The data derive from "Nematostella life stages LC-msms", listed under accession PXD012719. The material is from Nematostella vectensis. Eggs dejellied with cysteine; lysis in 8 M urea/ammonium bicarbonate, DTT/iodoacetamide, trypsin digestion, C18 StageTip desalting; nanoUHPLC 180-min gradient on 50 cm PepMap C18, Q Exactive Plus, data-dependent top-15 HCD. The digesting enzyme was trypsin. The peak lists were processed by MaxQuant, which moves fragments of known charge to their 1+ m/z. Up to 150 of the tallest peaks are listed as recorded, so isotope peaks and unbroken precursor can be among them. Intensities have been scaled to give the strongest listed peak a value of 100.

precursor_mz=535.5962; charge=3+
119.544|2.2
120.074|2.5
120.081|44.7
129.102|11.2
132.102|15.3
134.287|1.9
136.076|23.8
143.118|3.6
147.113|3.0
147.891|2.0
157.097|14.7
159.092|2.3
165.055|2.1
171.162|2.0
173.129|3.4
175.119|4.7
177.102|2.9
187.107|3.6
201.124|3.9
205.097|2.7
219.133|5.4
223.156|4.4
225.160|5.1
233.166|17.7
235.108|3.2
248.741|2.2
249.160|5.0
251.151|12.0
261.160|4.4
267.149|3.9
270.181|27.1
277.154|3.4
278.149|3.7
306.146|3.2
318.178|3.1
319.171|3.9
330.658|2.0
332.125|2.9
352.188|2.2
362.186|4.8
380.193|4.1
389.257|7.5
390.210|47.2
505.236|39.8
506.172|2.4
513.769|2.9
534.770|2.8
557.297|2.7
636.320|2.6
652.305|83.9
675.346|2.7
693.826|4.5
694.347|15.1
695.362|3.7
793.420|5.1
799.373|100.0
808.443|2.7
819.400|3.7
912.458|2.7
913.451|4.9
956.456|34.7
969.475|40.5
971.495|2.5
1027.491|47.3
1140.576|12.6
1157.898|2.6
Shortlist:
* HLEINPDHAIMDSL [0.99]
Modified residues: none; Monoisotopic mass: 1603.7664 Da; Error: +0.2 ppm; Matched intensity: 21%; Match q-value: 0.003; Source protein: Histidine kinase/HSP90-like ATPase domain-containing protein (NEMVEDRAFT_v1g178640, A7RJ66); Residues: 627-640; Species: Nematostella vectensis; Precursor neutral mass: 1603.767 Da; Specificity: one end was not made by the enzyme; Order taken from the database: H1-L2, I4-D7
Peaks accounted for:
m/z 132.102: y1
m/z 201.124: y2-H2O
m/z 219.133: y2
m/z 223.156: a2
m/z 251.151: b2
m/z 362.186: b3-H2O
m/z 380.193: b3
m/z 636.320: b11²⁺
m/z 693.826: b12²⁺
m/z 819.400: b7
m/z 956.456: b8
m/z 1027.491: b9
m/z 1140.576: b10